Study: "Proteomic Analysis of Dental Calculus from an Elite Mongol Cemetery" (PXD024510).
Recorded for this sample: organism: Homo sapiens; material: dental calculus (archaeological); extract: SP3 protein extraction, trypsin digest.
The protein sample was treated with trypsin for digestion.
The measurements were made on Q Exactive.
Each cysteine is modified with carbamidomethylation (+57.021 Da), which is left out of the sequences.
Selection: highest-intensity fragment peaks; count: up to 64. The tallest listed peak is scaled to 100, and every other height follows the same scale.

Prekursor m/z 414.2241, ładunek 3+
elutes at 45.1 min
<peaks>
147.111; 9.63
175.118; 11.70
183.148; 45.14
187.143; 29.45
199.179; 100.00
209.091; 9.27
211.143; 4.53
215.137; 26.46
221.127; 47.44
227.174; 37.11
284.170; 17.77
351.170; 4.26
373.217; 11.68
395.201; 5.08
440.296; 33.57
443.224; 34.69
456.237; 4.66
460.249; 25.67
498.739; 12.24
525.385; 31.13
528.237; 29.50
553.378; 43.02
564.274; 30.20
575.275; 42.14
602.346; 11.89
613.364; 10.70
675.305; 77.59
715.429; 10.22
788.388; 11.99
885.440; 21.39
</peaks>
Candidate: LLEPIFDEHK (firm)
Modifications: none
Elemental formula: C58H89N13O17
Cleavages seen: 7 of 9
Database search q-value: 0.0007
Observed mass: 1239.650 Da
Order not fixed by the main ion series: D7-E8
Fragment ions: 147.111 -> y1 | 284.170 -> y2 | 528.237 -> y4 | 675.305 -> y5 | 788.388 -> y6 | 885.440 -> y7 | 443.224 -> y7^2 | 227.174 -> b2 | 395.201 -> y3-H2O | 498.739 -> y8-H2O^2 | 199.179 -> a2 | 183.148 -> internal PI-CO | 211.143 -> internal PI